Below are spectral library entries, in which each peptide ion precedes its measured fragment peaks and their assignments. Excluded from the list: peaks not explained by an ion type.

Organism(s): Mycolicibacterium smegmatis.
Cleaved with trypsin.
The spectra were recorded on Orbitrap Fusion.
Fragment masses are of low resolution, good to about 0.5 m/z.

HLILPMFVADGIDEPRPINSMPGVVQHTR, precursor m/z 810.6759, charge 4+
120.2	14	imm(F)
175.2	28	y1
223.2	32	a2
251.2	54	b2
287.9	25	b5++
346.3	26	b3-H2O
353.2	11	b6++
364.3	42	b3
365.3	11	b3 iso1
413.3	11	y3
426.7	16	b7++
447.4	73	y8++
477.3	64	b4
478.4	18	b4 iso1
541.3	18	y4
640.4	24	y5
705.4	67	b6
796.5	30	y7
797.5	15	y7 iso1
845.2	60	y15++
852.5	54	b7
853.6	25	b7 iso1
893.5	100	y8
894.5	43	y8 iso1
909.7	33	y16++
951.6	11	b8
967.2	46	y17++
1023.9	15	y18++
1052.4	66	y19++
1108.7	15	b20++
1109.8	45	y20++
1145.4	74	y21++
1194.9	31	y22++
1268.5	15	y23++
ID confidence: 0.99

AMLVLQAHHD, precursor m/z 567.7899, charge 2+
175.1	86	a2
185.2	37	b2-H2O
203.1	100	b2
253.1	6	y2-H2O
271.2	55	y2
316.1	47	b3
360.7	11	y6++
408.2	35	y3
410.4	8	y7++
415.3	10	b4
479.3	25	y4
480.3	5	y4 iso1
589.3	12	y5-H2O
590.3	20	y5-NH3
607.3	23	y5
720.3	60	y6
721.1	17	y6 iso1
801.4	3	y7-H2O
819.5	29	y7
820.4	7	y7 iso1
915.5	4	y8-NH3
932.6	21	y8
933.5	7	y8 iso1
ID confidence: 0.99